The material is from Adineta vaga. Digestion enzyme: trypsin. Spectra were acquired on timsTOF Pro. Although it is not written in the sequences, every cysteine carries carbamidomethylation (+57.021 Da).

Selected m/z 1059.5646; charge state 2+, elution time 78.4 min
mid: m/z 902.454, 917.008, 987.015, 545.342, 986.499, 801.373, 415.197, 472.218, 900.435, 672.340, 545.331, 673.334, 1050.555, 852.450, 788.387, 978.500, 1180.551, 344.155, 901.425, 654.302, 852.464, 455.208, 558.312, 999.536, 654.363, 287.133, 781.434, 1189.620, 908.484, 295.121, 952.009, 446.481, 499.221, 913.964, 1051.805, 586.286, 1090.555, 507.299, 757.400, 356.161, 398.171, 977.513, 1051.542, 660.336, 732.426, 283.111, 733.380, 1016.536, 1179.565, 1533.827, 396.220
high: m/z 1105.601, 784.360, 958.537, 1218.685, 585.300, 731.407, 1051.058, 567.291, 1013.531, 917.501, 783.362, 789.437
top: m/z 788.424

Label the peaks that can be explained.
y4 = 545.34, y6 = 731.41, y7 = 788.42, y9 = 958.54, y10 = 1105.60, y11 = 1218.69, y14 = 1533.83, y16^2 = 852.46, y18^2 = 952.01, b4 = 287.13, b5 = 415.20, b6 = 472.22, b7 = 585.30, b8 = 672.34, b9 = 801.37, b10 = 900.44, b11 = 1013.53, b20^2 = 986.50, b5-NH3 = 398.17, b7-H2O = 567.29, b9-H2O = 783.36, b9-NH3 = 784.36, b20-H2O^2 = 977.51, precursor-H2O^2 = 1050.56, precursor-NH3^2 = 1051.06

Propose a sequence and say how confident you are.
SGAAQGLSEVIFGLGADRLEK
Match probability: 99%

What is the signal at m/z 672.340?
Ion: b8. m/z: 672.340. Corresponds to the first 8 residues (SGAAQGLS), charge 1+.

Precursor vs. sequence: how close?
Taking 1059.5631 as the calculated m/z, the error equals +1.4 ppm.

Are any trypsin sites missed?
1 (after R18).

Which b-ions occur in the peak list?
b4, b5, b6, b7, b8, b9, b10, b11 and b20.